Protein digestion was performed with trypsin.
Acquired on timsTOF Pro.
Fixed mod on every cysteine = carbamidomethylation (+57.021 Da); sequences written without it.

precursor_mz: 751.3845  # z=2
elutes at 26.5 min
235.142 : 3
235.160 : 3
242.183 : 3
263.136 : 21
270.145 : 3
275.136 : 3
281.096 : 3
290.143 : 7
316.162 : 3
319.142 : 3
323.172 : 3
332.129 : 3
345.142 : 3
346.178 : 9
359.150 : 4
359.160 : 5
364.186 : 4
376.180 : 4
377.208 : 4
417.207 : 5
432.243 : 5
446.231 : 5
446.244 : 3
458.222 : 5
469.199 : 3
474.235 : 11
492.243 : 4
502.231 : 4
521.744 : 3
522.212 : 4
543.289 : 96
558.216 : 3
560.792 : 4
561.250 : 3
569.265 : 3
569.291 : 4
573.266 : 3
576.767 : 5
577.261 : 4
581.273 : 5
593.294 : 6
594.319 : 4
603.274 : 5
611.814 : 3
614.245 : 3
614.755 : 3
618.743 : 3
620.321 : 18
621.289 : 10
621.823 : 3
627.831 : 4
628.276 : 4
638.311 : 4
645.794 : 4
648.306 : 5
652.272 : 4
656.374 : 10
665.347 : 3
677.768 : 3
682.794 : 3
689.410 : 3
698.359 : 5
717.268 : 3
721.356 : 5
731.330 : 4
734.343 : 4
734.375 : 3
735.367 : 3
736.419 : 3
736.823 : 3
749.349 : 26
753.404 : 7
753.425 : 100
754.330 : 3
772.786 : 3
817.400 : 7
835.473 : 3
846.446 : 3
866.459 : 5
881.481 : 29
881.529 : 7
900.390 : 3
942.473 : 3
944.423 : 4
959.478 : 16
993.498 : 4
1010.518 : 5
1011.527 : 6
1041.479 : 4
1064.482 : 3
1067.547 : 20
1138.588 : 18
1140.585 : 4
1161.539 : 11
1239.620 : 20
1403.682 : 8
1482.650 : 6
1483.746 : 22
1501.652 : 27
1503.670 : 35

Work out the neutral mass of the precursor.
Neutral mass: 1500.754 Da; formula: (m/z − 1.00728) × 2.

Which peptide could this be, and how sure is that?
VYTAGEQPIPGVDR [99%]

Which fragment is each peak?
290.143 (y2), 446.231 (y4), 543.289 (y5), 656.374 (y6), 753.425 (y7), 881.481 (y8), 1010.518 (y9), 1067.547 (y10), 1138.588 (y11), 1239.620 (y12), 620.321 (y12++), 263.136 (b2), 364.186 (b3), 492.243 (b5), 621.289 (b6), 749.349 (b7), 959.478 (b9), 432.243 (y8-H2O++), 993.498 (y9-NH3), 560.792 (y11-H2O++), 611.814 (y12-NH3++), 346.178 (b3-H2O), 417.207 (b4-H2O), 474.235 (b5-H2O), 603.274 (b6-H2O), 731.330 (b7-H2O), 942.473 (b9-NH3), 235.142 (a2), 593.294 (a6), 1011.527 (y9 M+1)

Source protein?
UDP-N-acetylmuramate--L-alanine ligase (murC, B8H086), residues 398 to 411.

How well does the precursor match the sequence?
From the calculated m/z, 751.3859, an error of -1.9 ppm follows.